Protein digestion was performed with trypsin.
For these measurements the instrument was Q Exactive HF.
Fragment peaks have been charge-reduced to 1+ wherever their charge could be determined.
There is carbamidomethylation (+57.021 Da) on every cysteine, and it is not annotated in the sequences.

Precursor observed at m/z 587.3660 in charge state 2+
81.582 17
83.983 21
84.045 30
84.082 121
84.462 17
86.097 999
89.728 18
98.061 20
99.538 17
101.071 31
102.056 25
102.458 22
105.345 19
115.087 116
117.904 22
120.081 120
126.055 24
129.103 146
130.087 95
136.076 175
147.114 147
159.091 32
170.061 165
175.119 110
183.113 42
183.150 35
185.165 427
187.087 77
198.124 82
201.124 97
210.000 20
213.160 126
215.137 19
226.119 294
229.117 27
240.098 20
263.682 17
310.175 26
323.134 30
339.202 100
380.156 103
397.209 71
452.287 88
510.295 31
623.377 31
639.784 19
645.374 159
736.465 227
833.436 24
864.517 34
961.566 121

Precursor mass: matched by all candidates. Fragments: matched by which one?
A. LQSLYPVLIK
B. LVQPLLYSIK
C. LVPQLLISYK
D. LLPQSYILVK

Best fit: C

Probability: 99%
Labelled peaks:
- Imm-Q-NH3, 84.05
- Imm-K-NH3, 84.08
- Imm-L/I, 86.10
- Imm-Q, 101.07
- y1-H2O, 129.10
- y1-NH3, 130.09
- Imm-Y, 136.08
- y1, 147.11
- int(IS-H2O), 183.11
- a2, 185.17
- int(PQ-CO), 198.12
- int(IS), 201.12
- b2, 213.16
- int(PQ), 226.12
- y2, 310.18
- int(PQL), 339.20
- y3, 397.21
- int(PQLL), 452.29
- y4, 510.30
- y5, 623.38
- y6, 736.47
- y7, 864.52
- y8, 961.57